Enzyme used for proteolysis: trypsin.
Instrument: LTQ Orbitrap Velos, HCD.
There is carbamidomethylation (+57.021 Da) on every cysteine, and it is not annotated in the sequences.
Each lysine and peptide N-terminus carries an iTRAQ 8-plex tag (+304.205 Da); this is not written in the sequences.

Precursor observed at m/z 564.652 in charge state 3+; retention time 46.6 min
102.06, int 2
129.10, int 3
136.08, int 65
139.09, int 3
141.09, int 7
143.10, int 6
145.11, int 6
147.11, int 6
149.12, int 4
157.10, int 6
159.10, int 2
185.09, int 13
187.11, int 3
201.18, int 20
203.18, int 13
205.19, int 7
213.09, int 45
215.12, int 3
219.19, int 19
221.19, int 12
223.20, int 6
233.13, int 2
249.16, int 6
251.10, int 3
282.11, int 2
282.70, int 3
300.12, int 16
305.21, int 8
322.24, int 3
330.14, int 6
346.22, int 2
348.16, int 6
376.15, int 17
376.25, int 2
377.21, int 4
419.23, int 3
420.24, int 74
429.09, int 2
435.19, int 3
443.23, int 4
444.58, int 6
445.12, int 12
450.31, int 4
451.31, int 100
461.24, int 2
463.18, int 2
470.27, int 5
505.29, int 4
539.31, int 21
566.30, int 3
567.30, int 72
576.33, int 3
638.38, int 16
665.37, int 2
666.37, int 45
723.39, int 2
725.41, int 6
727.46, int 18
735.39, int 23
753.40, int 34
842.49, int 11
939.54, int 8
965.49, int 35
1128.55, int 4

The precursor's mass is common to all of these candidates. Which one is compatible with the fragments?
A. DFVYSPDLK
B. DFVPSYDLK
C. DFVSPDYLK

Choose C, DFVSPDYLK. Matched fragment ions of the b and y series: 6 for A, 7 for B and 12 for C.

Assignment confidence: 99%
Fragment matches: 136.08 immonium Y | 157.10 int SP-CO | 185.09 int SP | 187.11 int VS | 213.09 int PD | 282.11 int SPD-H2O | 282.70 y2++ | 300.12 int SPD | 305.21 whole tag | 376.15 int PDY | 420.24 b1 | 451.31 y1 | 463.18 int SPDY | 470.27 y5++ | 539.31 a2 | 567.30 b2 | 638.38 a3 | 666.37 b3 | 725.41 a4 | 727.46 y3 | 735.39 b4-H2O | 753.40 b4 | 842.49 y4 | 939.54 y5 | 965.49 b6 | 1128.55 b7